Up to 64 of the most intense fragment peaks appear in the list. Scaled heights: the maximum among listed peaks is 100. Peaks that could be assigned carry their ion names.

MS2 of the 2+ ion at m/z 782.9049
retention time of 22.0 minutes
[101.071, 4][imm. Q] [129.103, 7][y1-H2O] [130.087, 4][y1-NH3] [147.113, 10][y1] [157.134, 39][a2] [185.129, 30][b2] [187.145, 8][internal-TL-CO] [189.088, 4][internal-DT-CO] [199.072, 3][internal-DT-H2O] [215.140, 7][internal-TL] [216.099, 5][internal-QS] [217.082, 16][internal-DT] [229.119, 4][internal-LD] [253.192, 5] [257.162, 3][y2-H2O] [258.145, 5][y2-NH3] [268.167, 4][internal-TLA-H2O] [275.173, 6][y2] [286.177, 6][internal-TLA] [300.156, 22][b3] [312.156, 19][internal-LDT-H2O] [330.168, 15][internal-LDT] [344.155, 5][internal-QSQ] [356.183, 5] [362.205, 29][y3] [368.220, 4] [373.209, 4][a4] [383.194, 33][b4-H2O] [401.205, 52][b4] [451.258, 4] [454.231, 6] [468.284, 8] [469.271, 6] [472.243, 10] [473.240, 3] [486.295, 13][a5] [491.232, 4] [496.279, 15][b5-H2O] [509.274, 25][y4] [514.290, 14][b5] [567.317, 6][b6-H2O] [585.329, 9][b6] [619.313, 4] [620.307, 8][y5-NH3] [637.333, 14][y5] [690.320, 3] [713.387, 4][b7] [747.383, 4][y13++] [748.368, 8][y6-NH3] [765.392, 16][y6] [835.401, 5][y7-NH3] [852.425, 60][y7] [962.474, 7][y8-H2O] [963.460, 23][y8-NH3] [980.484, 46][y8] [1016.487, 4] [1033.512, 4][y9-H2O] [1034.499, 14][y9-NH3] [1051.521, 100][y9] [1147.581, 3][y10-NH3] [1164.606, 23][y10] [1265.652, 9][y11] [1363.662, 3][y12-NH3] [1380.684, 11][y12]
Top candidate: ALDTLAQSQQFSQK
Estimated confidence: secure, 99%
PTMs: none | Elemental formula: C67H109N19O24 | Theoretical neutral mass: 1563.7893 Da | Intensity explained: 92% | Bond coverage: 13 of 13 | Protein: Cytochrome c nitrite reductase subunit NrfA (nrfA, Q72EF3) | Residues: 439-452 | Organism: Nitratidesulfovibrio vulgaris | Precursor neutral mass: 1563.795 Da | Order not fixed by the main ion series: none

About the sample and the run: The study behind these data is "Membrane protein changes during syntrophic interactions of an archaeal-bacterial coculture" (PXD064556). Species listed for the study: Nitratidesulfovibrio vulgaris str. Hildenborough and Methanococcus maripaludis S2. The sample: material: whole cells; medium: CCMA medium, anaerobic, 37 °C; time: stationary phase. The peptides come from proteins digested with trypsin. MS2 spectra: HCD, acquired on Orbitrap Exploris 480.